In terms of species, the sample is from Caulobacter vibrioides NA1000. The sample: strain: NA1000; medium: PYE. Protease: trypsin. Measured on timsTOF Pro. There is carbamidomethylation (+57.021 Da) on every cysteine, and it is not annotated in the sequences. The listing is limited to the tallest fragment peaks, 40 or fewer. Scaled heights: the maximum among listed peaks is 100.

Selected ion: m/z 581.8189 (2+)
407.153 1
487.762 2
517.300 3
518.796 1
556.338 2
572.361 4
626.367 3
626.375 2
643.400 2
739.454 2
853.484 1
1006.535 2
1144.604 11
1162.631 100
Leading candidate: EYNLALGARR, probability 90%
Elemental formula: C50H83N17O15
Share of listed intensity explained: 85%
From protein: Peptidoglycan-associated lipoprotein (pal, A0A0H3CC28)
Protein positions: 126-135
Taxon: Caulobacter vibrioides
Observed mass: 1161.623 Da
Residues whose order the peaks leave open: Y2-N3, L6-R10
Ion assignments:
407.153 1 b3
487.762 2 unknown
517.300 3 y9²⁺
518.796 1 unknown
556.338 2 unknown
572.361 4 y5
626.367 3 unknown
626.375 2 y6-NH3
643.400 2 y6
739.454 2 y7-NH3
853.484 1 y8-NH3
1006.535 2 unknown
1144.604 11 unknown
1162.631 100 precursor